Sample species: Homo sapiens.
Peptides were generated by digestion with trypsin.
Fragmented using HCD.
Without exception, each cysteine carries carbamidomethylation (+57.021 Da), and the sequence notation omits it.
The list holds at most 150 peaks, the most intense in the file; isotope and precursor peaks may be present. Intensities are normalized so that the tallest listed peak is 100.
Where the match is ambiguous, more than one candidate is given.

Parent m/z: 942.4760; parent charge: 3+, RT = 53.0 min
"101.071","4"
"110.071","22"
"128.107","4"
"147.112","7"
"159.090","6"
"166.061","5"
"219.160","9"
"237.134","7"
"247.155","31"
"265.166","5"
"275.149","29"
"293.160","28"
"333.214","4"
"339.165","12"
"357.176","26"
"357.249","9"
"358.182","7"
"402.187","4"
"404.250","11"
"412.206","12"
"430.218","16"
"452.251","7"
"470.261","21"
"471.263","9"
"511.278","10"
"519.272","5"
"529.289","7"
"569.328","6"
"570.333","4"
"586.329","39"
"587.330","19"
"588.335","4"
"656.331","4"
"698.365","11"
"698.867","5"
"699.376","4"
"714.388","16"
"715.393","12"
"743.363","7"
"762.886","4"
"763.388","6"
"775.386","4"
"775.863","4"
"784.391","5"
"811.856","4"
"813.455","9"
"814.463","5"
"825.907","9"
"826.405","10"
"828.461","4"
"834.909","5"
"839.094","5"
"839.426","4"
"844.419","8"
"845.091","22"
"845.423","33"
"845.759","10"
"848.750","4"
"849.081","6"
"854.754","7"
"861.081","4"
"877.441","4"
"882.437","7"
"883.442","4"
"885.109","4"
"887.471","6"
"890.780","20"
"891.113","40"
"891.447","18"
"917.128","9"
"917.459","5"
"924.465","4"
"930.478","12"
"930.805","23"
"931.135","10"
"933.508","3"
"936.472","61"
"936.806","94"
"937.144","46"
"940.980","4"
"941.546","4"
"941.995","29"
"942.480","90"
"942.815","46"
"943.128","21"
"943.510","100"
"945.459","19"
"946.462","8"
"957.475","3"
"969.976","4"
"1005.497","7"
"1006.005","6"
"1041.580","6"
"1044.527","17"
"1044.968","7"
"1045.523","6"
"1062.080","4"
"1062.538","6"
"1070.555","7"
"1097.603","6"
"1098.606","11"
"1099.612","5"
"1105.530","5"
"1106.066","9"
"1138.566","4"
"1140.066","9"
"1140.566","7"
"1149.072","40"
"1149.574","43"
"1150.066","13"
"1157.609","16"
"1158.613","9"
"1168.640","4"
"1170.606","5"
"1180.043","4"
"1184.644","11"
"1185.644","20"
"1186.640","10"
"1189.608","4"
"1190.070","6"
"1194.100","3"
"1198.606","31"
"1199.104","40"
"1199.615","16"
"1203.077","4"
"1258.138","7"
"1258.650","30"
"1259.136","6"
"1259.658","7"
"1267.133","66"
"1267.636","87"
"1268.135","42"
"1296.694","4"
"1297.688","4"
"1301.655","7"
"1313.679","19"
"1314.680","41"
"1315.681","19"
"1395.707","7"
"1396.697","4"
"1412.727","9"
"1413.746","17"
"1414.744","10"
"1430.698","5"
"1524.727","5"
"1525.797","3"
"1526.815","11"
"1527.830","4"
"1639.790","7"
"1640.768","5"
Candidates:
1. (+42.01)-LHHVSSLAWLDEHTLVTTSHDASVK (confidence 99%)
Formula: C125H193N35O40
Intensity explained: 61%
Bond coverage: 20 of 24
Protein match: WD repeat-containing protein 1 (WDR1, O75083)
Location: 576-600
Taxon: Homo sapiens
Observed mass: 2824.406 Da
Residues the ladder does not order: S5-L7, W9-L10, S23-V24
Peak assignments:
110.071 Imm-H
128.107 a1
147.112 y1
159.090 Imm-W
237.134 internal HV
265.166 a2
275.149 b2-H2O
293.160 b2
333.214 y3
404.250 y4
412.206 b3-H2O
430.218 b3
511.278 b4-H2O
519.272 y5
529.289 b4
656.331 y6
698.365 y13 2+
698.867 y13 2+ isotope
743.363 y7
762.886 y14 2+
763.388 y14 2+ isotope
775.386 b13-H2O 2+
784.391 b13 2+
825.907 b14-H2O 2+
826.405 b14-H2O 2+ isotope
834.909 b14 2+
844.419 y8
845.091 y23 3+
845.423 y23 3+ isotope
845.759 y23 3+ 2nd isotope
882.437 b15-H2O 2+
887.471 b8
890.780 y24 3+
891.113 y24 3+ isotope
891.447 y24 3+ 2nd isotope
936.472 p-H2O 3+
936.806 p-H2O 3+ isotope
937.144 p-H2O 3+ 2nd isotope
942.480 p 3+
942.815 p 3+ isotope
945.459 y9
946.462 y9 isotope
969.976 y17 2+
1005.497 y18 2+
1006.005 y18 2+ isotope
1044.527 y10
1045.523 y10 isotope
1140.066 y21-H2O 2+
1140.566 y21-H2O 2+ isotope
1149.072 y21 2+
1149.574 y21 2+ isotope
1150.066 y21 2+ 2nd isotope
1157.609 y11
1158.613 y11 isotope
1168.640 b10-H2O
1189.608 y22-H2O 2+
1198.606 y22 2+
1199.104 y22 2+ isotope
1199.615 y22 2+ 2nd isotope
1258.138 y23-H2O 2+
1258.650 y12
1259.658 y12 isotope
1267.133 y23 2+
1267.636 y23 2+ isotope
1268.135 y23 2+ 2nd isotope
1301.655 b11
1395.707 y13
1430.698 b12
1639.790 y15